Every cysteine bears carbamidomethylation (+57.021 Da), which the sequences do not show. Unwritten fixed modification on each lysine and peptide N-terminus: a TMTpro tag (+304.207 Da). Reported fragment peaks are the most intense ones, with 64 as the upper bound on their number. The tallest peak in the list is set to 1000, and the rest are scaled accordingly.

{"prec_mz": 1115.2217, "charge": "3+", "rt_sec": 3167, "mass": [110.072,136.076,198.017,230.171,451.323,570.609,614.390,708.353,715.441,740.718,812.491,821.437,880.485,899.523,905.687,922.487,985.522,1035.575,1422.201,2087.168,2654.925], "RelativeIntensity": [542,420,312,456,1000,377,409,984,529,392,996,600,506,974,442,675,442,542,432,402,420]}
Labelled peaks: 451.323 -> y1 +K, 614.390 -> y2 +Y, 715.441 -> y3 +T, 812.491 -> y4 +P, 899.523 -> y5 +S, 708.353 -> b4, 821.437 -> b5 +I, 922.487 -> b6 +T, 1035.575 -> b7 +I, 136.076 -> imm Y
Top candidate: SNSDITISELDVDSFDECISPTYK
Confidence: 0.90
Calculated monoisotopic mass: 3342.6310 Da
Error: +3.7 ppm
Matched intensity: 60%
Cleavages seen: 9 of 23
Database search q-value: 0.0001
Protein: Signal-induced proliferation-associated 1-like protein 1 (Sipa1l1, Q8C0T5)
Location: 174-197
Measured neutral mass: 3342.643 Da
Residues whose order the peaks leave open: S1-D4, S8-I19

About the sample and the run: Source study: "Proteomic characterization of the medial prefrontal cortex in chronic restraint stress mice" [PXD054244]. Source organism: Mus musculus. Cleaved with trypsin. Which instrument? Orbitrap Fusion Lumos.